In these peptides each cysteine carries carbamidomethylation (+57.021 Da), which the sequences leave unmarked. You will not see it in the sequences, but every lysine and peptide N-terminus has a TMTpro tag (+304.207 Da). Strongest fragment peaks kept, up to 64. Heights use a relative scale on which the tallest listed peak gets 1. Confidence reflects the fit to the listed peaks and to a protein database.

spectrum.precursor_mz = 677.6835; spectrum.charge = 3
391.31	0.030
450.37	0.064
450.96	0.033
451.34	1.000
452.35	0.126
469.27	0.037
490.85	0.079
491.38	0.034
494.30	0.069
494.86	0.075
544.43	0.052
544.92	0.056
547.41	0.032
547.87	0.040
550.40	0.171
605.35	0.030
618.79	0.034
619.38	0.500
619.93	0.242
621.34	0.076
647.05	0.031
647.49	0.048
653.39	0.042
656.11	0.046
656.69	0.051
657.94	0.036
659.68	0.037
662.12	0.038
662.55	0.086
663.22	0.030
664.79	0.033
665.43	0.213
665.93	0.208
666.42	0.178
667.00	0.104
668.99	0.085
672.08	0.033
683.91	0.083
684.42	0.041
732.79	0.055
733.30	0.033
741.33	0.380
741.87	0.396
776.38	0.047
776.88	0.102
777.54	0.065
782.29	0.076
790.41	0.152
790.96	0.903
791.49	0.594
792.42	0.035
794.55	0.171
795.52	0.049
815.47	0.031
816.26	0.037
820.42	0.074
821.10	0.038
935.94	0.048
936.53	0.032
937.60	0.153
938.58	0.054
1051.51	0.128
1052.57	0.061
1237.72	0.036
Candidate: GGQDQFNWEDVK
ID confidence: 0.99
Modified residues: only the fixed ones; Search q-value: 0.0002; Taxon: Homo sapiens; Neutral mass: 2030.029 Da; Residues the ladder does not order: G1-Q3
Fragment annotation:
y_1 451.34
y_2 550.40
y_3 665.43
y_4 794.55
y_6^2+ 547.87
y_7^2+ 621.34
b_3 547.41
b_4 662.55
b_5 790.41
b_6 937.60
b_6^2+ 469.27
b_7 1051.51
b_8 1237.72
b_8^2+ 619.38
b_9^2+ 683.91
b_10^2+ 741.33
b_11^2+ 790.96
y_3-H2O 647.49
a_2 391.31
y_1 isotope 452.35
y_4 isotope 795.52
b_6 isotope 938.58
b_7 isotope 1052.57

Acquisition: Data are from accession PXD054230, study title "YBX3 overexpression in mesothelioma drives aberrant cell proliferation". Taxonomy: Homo sapiens. Sample conditions: material: cultured cells; extract: OOPS interface (RNA-bound proteins); mixed conditions: mesothelioma patient-derived cell lines 7T, 8T, 13T and healthy primary control cells. Enzyme: trypsin. The instrument was Orbitrap Fusion Lumos, and the fragmentation method was CID. Fragment masses are of low resolution, good to about 0.5 m/z.